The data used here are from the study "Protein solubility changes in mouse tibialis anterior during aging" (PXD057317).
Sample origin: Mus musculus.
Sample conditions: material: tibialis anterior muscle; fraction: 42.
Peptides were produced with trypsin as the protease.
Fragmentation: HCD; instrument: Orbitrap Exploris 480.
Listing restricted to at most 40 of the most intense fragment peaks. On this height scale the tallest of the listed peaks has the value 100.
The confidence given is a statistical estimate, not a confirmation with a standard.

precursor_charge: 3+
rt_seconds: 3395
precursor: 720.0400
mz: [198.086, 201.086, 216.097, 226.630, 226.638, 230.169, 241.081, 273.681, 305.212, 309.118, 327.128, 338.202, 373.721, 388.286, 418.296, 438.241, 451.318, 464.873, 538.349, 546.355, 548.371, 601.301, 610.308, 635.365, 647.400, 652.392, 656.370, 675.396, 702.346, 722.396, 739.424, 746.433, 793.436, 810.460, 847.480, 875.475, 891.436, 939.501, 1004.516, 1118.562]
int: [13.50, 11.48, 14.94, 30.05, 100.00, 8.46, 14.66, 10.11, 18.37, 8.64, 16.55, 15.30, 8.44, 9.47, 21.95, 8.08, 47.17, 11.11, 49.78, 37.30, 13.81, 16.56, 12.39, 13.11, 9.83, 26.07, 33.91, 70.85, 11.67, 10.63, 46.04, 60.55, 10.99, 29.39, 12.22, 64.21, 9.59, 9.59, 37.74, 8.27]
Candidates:
1) (+304.21)-LQEAEENTEASNSK(+304.21) (99%)
Mods: a TMTpro tag on the N-terminus and a TMTpro tag on K14; Calculated mass: 2157.1047 Da; Source protein: Myosin, heavy polypeptide 13, skeletal muscle (Myh13, B1AR69); Position in protein: 1401-1414; Organism: Mus musculus; Observed mass: 2157.098 Da; Order not fixed by the main ion series: none
Fragment annotation:
198.086  internal NT-H2O
201.086  internal EA
216.097  internal NT
305.212  tag ion
418.296  b1
451.318  y1
538.349  y2
546.355  b2
635.365  y3-NH3
647.400  a3
652.392  y3
675.396  b3
722.396  y4-NH3
739.424  y4
746.433  b4
793.436  y5-NH3
810.460  y5
847.480  a5
875.475  b5
939.501  y6
1004.516  b6
1118.562  b7